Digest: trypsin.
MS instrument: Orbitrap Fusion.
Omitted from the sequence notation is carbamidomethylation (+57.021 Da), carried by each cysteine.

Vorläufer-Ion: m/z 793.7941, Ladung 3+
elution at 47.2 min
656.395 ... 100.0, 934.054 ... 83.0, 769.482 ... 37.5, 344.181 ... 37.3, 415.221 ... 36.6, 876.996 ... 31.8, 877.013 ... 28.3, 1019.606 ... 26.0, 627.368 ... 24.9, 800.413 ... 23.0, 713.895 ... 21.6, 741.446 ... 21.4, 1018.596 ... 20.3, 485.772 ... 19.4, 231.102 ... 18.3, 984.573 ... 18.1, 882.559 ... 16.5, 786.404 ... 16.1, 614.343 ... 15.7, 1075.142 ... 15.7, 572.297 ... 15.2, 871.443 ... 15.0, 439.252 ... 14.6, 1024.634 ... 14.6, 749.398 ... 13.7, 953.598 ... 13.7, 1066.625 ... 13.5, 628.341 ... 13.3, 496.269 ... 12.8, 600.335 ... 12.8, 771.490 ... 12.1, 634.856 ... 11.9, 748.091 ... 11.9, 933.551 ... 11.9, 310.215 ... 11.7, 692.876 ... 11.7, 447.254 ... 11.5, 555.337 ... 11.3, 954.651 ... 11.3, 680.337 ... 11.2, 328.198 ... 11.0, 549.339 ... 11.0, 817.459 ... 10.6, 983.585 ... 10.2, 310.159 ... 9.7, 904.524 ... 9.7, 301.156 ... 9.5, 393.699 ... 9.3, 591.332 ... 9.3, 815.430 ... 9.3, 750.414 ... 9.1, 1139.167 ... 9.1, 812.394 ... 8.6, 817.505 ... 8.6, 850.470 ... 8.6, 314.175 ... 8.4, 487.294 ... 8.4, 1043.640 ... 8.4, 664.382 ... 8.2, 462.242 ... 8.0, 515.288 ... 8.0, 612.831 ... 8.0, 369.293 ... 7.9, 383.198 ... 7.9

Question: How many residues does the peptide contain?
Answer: Number of residues: 23.

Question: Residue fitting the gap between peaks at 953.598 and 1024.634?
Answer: The gap amounts to 71.036; the matching residue is alanine (A) at residue mass 71.037.

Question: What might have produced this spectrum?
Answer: TEIAVLGDVKESLAALLPLLDAK - almost certain

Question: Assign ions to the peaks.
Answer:
ion	m/z
y6+	656.40
y7+	769.48
b3+	344.18
b4+	415.22
y17++	877.01
b6+	627.37
b14++	713.90
y14++	741.45
y20++	1018.60
b2+	231.10
y8+	882.56
y21++	1075.14
int. PLLD	439.25
y10+	1024.63
b15++	749.40
y9+	953.60
y21-NH3++	1066.63
b5-H2O+	496.27
y18++	933.55
b12-H2O++	612.83

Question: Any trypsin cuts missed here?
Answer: n = 1; after K10.

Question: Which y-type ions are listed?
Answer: y6, y7, y8, y9, y10, y14, y17, y18, y20 and y21.

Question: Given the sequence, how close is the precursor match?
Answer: Calculated m/z 793.7964 implies an error of -2.8 ppm.